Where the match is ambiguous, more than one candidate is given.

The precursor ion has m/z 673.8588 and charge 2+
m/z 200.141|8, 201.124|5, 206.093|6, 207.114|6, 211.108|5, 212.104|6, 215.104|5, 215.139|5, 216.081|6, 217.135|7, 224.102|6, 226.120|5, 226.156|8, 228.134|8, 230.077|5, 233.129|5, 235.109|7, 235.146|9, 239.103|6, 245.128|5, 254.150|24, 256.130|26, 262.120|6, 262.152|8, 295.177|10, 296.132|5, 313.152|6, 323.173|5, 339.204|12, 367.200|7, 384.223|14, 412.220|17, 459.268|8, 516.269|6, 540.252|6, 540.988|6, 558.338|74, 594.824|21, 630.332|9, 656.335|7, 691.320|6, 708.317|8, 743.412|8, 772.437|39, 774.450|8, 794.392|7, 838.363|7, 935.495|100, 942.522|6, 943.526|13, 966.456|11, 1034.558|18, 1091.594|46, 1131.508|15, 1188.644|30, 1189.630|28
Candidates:
#1 [+57.0215]-TPGVYVDVGNLR (80%)
Neutral mass: 1345.703 Da
Marked peaks: 215.10: int VD | 228.13: a2 | 254.15: int PGV | 256.13: b2 | 313.15: b3 | 384.22: a4 | 412.22: b4 | 459.27: y4 | 558.34: y5 | 594.82: y11²⁺ | 772.44: y7 | 935.50: y8 | 1034.56: y9 | 1091.59: y10 | 1188.64: y11

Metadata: Material from Galleria mellonella was analysed. The sample: material: saliva; time: larva; medium: beeswax. Proteolytic enzyme: trypsin. Acquisition instrument: Q Exactive HF.